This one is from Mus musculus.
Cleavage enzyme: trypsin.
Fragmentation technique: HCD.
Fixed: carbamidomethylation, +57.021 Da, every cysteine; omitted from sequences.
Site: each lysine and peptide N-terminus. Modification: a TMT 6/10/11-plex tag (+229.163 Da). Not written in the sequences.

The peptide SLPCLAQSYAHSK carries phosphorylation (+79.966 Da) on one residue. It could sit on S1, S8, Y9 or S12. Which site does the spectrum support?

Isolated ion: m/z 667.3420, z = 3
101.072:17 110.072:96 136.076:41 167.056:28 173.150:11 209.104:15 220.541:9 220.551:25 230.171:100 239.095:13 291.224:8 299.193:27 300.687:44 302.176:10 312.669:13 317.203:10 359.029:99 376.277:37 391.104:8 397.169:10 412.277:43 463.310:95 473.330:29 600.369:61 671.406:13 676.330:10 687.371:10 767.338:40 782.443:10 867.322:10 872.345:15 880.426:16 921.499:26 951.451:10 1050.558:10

Site assignment: S1 (S[+79.9663]LPCLAQSYAHSK). There is a fit between b4 at 767.338, b5 at 880.426 and y6 at 921.499 and S1, and none between b4 at 767.338, b5 at 880.426 and y6 at 921.499 and S8. b4 at 767.338, b5 at 880.426 and y6 at 921.499 can be explained by S1 but not by Y9. The observation of y3²⁺ at 300.687, y2 at 463.310 and y3 at 600.369 is consistent with S1 and inconsistent with S12.

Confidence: confident, 99%
Annotated peaks: 230.171 whole tag; 110.072 H immonium; 463.310 y2; 600.369 y3; 300.687 y3²⁺; 412.277 b2-H3PO4; 136.076 Y immonium; 767.338 b4; 376.277 y1; 921.499 y6; 101.072 Q immonium; 880.426 b5; 209.104 int(AH); 671.406 y4; 782.443 b5-H3PO4; 951.451 b6; 397.169 b1